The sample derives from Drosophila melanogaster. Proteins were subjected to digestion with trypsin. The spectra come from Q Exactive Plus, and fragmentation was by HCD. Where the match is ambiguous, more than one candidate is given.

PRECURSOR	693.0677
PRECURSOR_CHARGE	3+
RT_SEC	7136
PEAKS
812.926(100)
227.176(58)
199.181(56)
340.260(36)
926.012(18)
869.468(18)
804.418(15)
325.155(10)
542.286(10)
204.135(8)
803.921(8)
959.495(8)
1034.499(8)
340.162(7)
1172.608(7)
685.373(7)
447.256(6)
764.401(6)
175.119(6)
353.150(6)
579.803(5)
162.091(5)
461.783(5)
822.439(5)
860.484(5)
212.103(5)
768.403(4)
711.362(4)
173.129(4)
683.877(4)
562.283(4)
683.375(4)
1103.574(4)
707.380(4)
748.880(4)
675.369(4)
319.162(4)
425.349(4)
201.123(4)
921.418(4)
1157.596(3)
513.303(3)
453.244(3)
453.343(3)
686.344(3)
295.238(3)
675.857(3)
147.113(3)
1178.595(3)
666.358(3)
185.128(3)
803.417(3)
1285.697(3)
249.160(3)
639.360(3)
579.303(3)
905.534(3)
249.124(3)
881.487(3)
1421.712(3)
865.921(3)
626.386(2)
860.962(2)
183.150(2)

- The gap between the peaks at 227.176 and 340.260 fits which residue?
  They sit 113.084 apart, and that matches leucine or isoleucine (L/I) (residue mass 113.084).

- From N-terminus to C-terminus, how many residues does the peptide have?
  Length: 18 residues.

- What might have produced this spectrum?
    LILLPNQINVHFIDKDGK - very strong, 99%

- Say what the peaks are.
  - 147.113: y1
- 199.181: a2
- 204.135: y2
- 212.103: internal PN
- 227.176: b2
- 319.162: y3
- 340.162: internal PNQ
- 340.260: b3
- 425.349: a4
- 447.256: y4
- 453.244: internal LPNQ
- 453.343: b4
- 562.283: y5
- 666.358: internal PNQINV
- 675.369: y6
- 707.380: y12 2+
- 764.401: y13 2+
- 803.921: y14-H2O 2+
- 804.418: y7-H2O
- 812.926: y14 2+
- 822.439: y7
- 860.962: y15-NH3 2+
- 869.468: y15 2+
- 926.012: y16 2+
- 959.495: y8
- 1172.608: y10
- 1285.697: y11

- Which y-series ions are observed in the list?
  y1, y2, y3, y4, y5, y6, y7, y8, y10, y11, y12, y13, y14, y15 and y16.

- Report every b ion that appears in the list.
  b2, b3 and b4.

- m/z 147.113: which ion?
  m/z 147.113 is due to y1, that is, the last residue (K), charge 1+.